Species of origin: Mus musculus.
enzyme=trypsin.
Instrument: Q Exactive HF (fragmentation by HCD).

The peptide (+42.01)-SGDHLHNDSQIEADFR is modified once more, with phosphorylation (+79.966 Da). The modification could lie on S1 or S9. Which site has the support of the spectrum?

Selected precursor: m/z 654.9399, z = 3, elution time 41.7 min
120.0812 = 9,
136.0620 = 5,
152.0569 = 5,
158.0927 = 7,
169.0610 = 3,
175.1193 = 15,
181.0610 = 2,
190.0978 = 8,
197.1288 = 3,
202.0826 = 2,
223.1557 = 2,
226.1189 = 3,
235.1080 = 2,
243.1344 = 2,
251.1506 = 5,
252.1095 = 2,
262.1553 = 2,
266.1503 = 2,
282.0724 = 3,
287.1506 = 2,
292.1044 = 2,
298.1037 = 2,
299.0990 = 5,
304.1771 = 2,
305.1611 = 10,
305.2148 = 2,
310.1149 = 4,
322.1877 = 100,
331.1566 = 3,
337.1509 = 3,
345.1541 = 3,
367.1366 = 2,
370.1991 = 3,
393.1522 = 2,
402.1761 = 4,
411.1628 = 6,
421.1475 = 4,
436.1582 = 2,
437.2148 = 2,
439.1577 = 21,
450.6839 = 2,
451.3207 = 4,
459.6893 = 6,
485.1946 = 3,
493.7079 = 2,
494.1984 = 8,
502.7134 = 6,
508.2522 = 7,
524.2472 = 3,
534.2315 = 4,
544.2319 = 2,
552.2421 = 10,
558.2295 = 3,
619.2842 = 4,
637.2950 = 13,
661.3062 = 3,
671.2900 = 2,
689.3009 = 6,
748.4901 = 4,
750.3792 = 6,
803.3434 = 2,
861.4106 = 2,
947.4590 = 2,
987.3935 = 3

b4 at 439.1577, b8²⁺ at 459.6893 and b5 at 552.2421: consistent with S9, not with S1. So it is S9: (+42.01)-SGDHLHNDS(+79.97)QIEADFR.

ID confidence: 0.99
Fragment matches:
y2	322.19
b4	439.16
y1	175.12
y5	637.30
b5	552.24
y2-NH3	305.16
imm. F	120.08
b9-H3PO4²⁺	494.20
y1-NH3	158.09
y4	508.25
b8²⁺	459.69
a4	411.16
b6	689.30
y6	750.38
internal HL	251.15
b7²⁺	402.18
y5-H2O	619.28
b4-H2O	421.15
b5-H2O	534.23
internal GDH	310.11
b10-H3PO4²⁺	558.23
a5	524.25
a6	661.31
b6²⁺	345.15
b2-H2O	169.06
b9-H3PO4	987.39
y3	437.21
b8-H2O²⁺	450.68
internal HND	367.14
internal HN	252.11
y2-H2O	304.18
b7	803.34
y7-NH3	861.41
internal HL-CO	223.16
y8-H3PO4	947.46
internal IE	243.13
b6-H2O	671.29